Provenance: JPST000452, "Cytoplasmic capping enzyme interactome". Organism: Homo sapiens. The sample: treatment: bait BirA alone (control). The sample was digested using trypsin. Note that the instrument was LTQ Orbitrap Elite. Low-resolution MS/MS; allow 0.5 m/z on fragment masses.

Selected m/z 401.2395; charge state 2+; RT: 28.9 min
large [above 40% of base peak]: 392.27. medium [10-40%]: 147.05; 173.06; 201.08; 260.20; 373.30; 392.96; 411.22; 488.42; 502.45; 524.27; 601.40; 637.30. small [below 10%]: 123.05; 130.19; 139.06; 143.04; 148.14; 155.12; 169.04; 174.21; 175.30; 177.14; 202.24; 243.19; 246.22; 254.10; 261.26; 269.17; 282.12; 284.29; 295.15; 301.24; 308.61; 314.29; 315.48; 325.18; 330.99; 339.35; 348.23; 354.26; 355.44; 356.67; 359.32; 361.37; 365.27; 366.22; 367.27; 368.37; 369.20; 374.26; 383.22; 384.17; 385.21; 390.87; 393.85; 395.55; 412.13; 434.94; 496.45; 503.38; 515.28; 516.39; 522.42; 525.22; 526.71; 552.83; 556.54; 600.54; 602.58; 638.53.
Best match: EALELVK
Posterior probability: 75%
Competing matches: EAEVLLK, probability 15%
The fragments do not clearly separate these candidates.
Peak assignments (top candidate): 130.19 (y1-NH3); 147.05 (y1); 173.06 (a2); 201.08 (b2); 314.29 (b3); 359.32 (y3); 392.27 (precursor-H2O 2+); 488.42 (y4); 601.40 (y5); 602.58 (y5 isotope); 637.30 (b6-H2O)